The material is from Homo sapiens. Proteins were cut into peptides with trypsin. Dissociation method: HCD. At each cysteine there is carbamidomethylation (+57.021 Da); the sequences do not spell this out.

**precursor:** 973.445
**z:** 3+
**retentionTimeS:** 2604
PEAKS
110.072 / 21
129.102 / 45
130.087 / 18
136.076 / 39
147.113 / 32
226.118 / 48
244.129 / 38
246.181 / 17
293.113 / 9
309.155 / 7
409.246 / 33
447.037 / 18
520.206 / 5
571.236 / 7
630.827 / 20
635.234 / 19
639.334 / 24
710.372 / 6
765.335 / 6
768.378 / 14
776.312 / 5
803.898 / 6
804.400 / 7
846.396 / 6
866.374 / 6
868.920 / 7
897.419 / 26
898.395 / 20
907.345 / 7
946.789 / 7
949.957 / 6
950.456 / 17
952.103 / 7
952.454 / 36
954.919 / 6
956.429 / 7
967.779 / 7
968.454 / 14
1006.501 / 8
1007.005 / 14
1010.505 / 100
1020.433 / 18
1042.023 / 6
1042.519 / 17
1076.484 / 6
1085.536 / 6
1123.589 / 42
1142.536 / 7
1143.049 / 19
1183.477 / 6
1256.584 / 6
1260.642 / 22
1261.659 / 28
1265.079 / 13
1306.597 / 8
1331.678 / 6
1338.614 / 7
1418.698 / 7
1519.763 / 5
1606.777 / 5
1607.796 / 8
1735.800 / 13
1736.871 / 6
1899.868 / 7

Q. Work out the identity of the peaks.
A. y1 +K (147.113), y2 +V (246.181), y3 +Y (409.246), y5 +TE (639.334), y6 +E (768.378), y7 +E (897.419), y8 +I (1010.505), y9 +I (1123.589), y10 +H (1260.642), y10^2+ (630.827), y11 +A (1331.678), y12 +S (1418.698), y13 +T (1519.763), y14 +S (1606.777), y14^2+ (803.898), y16^2+ +YE (949.957), y17^2+ +L (1006.501), y18^2+ +A (1042.023), y19^2+ +S (1085.536), b2 +DK (244.129), b4 +M(ox)E (520.206), b5 +D (635.234), b8 +NSA (907.345), b9 +L (1020.433), b10 +Y (1183.477), b17^2+ (954.919), y1-H2O (129.102), y1-NH3 (130.087), b2-H2O (226.118), b5-CH4SO (571.236), b9-CH4SO (956.429), precursor-NH3^3+ (967.779), internal YE (293.113), immonium H (110.072), immonium Y (136.076), y14^2+ isotope (804.400), y17^2+ isotope (1007.005)

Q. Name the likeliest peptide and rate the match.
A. DKM(ox)EDNSALYESTSAHIIEETEYVK
Assignment confidence: 99%
Other possibilities: none in contention